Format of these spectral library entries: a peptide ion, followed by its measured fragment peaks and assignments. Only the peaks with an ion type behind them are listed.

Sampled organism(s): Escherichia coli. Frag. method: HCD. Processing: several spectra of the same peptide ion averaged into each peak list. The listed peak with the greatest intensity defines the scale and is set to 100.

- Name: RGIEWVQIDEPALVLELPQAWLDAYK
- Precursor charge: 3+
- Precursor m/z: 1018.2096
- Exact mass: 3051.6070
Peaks
282.182 <12> = internal-PAL
297.158 <7> = internal-PQA
496.242 <13> = y4
546.281 <8> = y9++
609.331 <13> = y5
662.342 <10> = b11++
662.843 <13> = b11++ isotope
689.340 <7> = b12-NH3++
697.860 <30> = b12++
711.353 <13> = internal-PQAWLD
741.403 <15> = b6
754.401 <18> = b13++
795.408 <10> = y6
803.939 <15> = b14++
869.452 <18> = b7
982.551 <21> = b8
1091.554 <100> = y9
1097.584 <24> = b9
1098.572 <15> = b9 isotope
1204.641 <16> = y10
1226.623 <57> = b10
1333.689 <23> = y11
1394.704 <21> = b12
1395.715 <24> = b12 isotope
1507.783 <17> = b13
1508.785 <19> = b13 isotope
1545.816 <8> = y13
1606.842 <15> = b14
1848.967 <9> = b16
END
Certainty: 0.99